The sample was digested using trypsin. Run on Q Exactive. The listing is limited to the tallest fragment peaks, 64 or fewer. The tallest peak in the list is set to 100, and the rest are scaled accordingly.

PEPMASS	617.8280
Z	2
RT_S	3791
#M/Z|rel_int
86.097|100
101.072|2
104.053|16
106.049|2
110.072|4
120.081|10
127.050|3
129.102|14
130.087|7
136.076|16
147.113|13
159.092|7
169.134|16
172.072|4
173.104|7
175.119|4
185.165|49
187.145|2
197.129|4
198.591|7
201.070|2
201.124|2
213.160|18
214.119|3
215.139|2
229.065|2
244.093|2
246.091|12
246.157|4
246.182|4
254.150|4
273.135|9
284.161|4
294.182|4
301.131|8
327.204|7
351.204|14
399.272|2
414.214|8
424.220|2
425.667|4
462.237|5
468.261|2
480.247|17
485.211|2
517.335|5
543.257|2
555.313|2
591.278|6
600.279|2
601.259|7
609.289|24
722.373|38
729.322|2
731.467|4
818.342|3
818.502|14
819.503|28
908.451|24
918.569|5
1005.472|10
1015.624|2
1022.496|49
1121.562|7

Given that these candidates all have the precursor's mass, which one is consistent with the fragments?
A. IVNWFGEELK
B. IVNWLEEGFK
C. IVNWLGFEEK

Choice B (IVNWLEEGFK).

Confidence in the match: 99%
Peak identities:
| m/z | ion |
|---|---|
| 86.097 | L/I immonium |
| 120.081 | F immonium |
| 129.102 | y1-H2O |
| 130.087 | y1-NH3 |
| 147.113 | y1 |
| 159.092 | W immonium |
| 185.165 | a2 |
| 213.160 | b2 |
| 214.119 | int. VN |
| 273.135 | int. NW-CO |
| 294.182 | y2 |
| 301.131 | int. NW |
| 327.204 | b3 |
| 351.204 | y3 |
| 414.214 | int. NWL |
| 462.237 | y4-H2O |
| 480.247 | y4 |
| 543.257 | int. NWLE |
| 591.278 | y5-H2O |
| 609.289 | y5 |
| 722.373 | y6 |
| 908.451 | y7 |
| 1005.472 | y8-NH3 |
| 1022.496 | y8 |
| 1121.562 | y9 |